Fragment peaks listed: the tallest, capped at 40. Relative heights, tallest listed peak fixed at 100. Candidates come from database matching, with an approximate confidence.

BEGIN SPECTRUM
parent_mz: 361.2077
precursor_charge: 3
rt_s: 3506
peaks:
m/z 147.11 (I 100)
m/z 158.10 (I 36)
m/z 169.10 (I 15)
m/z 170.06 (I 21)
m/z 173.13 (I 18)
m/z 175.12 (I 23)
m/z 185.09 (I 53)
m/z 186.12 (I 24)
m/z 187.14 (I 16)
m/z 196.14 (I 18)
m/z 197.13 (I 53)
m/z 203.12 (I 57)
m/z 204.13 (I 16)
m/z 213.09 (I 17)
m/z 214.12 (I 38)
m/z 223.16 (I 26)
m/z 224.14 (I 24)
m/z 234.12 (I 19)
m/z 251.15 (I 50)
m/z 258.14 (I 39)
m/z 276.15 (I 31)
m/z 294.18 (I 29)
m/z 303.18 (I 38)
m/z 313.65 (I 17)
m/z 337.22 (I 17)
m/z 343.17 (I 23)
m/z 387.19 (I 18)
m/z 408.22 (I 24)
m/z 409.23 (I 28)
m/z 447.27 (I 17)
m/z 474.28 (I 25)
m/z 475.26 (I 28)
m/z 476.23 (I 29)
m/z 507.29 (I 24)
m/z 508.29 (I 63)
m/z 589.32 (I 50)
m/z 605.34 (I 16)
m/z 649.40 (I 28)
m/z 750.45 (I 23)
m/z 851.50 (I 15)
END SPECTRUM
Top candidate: MVTTFK(cam)GIK 55% / MVTTFKGIK(cam) 15%
The site of the modification is ambiguous.
Precursor neutral mass: 1080.601 Da
Explained peaks, taking the likeliest candidate:
- y1, 147.11
- a2, 203.12
- y5, 649.40
- y6, 750.45
- y7, 851.50

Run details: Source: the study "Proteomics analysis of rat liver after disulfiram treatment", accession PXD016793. The sample was taken from Rattus norvegicus. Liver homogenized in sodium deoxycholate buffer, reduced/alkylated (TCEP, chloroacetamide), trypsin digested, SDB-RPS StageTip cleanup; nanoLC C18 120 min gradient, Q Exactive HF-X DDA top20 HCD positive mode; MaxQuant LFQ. Peptides were produced with trypsin as the protease. Fragmentation was done with HCD.